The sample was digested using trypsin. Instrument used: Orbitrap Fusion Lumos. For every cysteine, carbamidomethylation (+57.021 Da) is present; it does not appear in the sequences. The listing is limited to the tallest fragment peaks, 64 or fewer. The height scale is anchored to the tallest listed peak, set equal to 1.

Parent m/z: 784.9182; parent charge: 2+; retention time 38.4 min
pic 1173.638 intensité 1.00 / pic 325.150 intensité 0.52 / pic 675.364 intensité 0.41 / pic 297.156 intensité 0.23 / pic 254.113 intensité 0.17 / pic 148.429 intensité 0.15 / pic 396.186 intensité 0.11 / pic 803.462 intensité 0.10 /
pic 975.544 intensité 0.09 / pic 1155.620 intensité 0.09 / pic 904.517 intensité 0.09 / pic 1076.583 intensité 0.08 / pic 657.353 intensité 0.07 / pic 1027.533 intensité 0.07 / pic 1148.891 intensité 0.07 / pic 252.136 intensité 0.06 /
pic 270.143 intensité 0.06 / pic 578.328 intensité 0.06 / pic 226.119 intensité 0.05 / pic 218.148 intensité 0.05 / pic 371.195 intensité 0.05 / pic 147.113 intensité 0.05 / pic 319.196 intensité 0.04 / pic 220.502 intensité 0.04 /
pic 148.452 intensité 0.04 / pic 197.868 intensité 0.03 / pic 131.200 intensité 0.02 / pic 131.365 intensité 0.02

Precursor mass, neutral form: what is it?
1567.822 Da, calculated as (m/z − 1.00728) × 2.

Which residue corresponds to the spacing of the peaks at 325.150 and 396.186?
The gap is 71.036, which matches alanine (A), residue mass 71.037.

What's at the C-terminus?
Lysine (K).

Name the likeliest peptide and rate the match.
(pyro)-QAAAAPTATKPTSATAK (secure, 99%)

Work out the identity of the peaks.
y12 = 1173.638; b4 = 325.150; y7 = 675.364; a4 = 297.156; b3 = 254.113; b5 = 396.186; y8 = 803.462; y10 = 975.544; y12-H2O = 1155.620; y9 = 904.517; y11 = 1076.583; y7-H2O = 657.353; internal-APT = 270.143; y12-H2O++ = 578.328; a3 = 226.119; y2 = 218.148; y1 = 147.113; y3 = 319.196

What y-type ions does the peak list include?
y1, y2, y3, y7, y8, y9, y10, y11 and y12.